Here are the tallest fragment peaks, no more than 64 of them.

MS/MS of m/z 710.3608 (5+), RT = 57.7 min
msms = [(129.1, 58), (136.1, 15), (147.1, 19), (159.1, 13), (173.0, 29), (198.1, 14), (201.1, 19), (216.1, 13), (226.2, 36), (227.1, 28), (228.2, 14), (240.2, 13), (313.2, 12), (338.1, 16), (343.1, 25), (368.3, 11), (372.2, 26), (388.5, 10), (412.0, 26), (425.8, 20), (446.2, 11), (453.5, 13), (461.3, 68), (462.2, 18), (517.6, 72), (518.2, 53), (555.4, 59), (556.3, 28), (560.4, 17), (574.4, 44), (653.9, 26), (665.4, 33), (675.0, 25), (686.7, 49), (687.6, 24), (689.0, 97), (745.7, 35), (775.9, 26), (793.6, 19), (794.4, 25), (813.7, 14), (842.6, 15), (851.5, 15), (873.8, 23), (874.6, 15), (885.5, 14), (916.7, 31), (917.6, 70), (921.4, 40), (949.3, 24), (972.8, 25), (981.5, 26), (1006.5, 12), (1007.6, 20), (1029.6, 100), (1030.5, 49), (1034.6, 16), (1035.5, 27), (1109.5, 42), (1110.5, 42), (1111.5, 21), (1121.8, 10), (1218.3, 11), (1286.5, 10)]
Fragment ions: 129.1 y1-H2O | 136.1 imm(Y) | 147.1 y1 | 198.1 a2 | 226.2 b2 | 372.2 y3 | 425.8 b8++ | 446.2 b4 | 461.3 b9++ | 518.2 b10++ | 555.4 y9++ | 574.4 b11++ | 665.4 y5 | 686.7 y17+++ | 689.0 b13++ | 745.7 b14++ | 794.4 y6 or b15++ | 916.7 y15++ | 921.4 b9 | 1006.5 a10 | 1007.6 b19-H2O++ | 1029.6 y17++ | 1034.6 b10 or y27+++ | 1109.5 y9
Likeliest peptide: KPGYHAPVALLNDIPQSTEQYDPFAEHRPQK via the M+1 peak (80%)

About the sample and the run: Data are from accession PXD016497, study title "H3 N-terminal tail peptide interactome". Sample from Xenopus laevis. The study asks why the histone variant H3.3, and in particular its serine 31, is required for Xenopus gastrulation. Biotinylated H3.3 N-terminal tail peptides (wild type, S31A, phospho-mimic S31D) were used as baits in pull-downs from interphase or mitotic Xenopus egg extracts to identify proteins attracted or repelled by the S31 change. Protein digestion was performed with trypsin. Spectra from Orbitrap Fusion, fragmentation method HCD. Fragment masses are of low resolution, good to about 0.5 m/z.